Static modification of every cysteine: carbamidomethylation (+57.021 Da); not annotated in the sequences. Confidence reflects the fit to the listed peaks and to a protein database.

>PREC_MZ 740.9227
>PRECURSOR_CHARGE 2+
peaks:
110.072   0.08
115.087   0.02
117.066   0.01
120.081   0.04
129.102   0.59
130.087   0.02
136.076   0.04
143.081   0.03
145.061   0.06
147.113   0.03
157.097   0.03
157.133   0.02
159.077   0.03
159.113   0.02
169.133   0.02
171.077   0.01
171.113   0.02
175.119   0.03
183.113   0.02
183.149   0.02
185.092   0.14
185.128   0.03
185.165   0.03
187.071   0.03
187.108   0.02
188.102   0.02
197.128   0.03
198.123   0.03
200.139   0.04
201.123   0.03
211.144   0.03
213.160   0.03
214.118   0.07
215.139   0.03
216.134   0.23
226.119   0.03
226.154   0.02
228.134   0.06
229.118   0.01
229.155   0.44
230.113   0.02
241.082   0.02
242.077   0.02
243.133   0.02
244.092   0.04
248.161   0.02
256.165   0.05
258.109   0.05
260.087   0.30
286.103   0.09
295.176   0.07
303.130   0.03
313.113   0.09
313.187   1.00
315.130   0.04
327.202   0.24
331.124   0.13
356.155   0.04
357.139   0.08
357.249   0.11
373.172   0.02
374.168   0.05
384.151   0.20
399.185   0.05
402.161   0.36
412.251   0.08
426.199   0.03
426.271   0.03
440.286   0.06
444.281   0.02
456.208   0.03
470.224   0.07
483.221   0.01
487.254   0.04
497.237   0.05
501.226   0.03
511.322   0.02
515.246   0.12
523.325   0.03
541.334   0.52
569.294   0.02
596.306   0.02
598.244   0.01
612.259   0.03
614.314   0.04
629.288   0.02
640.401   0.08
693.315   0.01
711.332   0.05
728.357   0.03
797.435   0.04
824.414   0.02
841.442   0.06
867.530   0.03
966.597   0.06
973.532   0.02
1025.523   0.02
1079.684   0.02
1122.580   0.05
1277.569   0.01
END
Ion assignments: 229.155 y2, 357.249 y3, 444.281 y4, 541.334 y5, 640.401 y6, 867.530 y8, 966.597 y9, 1079.684 y10, 145.061 b2, 260.087 b3, 331.124 b4, 402.161 b5, 515.246 b6, 614.314 b7, 728.357 b8, 841.442 b9, 211.144 y2-H2O, 426.271 y4-H2O, 523.325 y5-H2O, 242.077 b3-H2O, 313.113 b4-H2O, 384.151 b5-H2O, 497.237 b6-H2O, 596.306 b7-H2O, 711.332 b8-NH3, 824.414 b9-NH3, 117.066 a2, 303.130 a4, 374.168 a5, 487.254 a6, 244.092 GDA internal, 256.165 AAI internal, 258.109 DAA internal, 295.176 PSK-H2O internal, 313.187 PSK internal, 315.130 GDAA internal, 327.202 IVN internal, 440.286 IVNL internal
Putative peptide: SGDAAIVNLVPSKPL 0.99
Chemical formula: C66H113N17O21
Error: +0.8 ppm
Intensity explained: 62%
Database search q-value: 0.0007
Observed mass: 1479.831 Da
Cleavage: one end was not made by the enzyme

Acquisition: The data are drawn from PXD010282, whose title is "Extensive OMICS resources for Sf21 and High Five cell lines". Species in the dataset: Spodoptera frugiperda and Trichoplusia ni. Digested with trypsin. Fragments with a clear isotope pattern were recalculated as singly charged ions.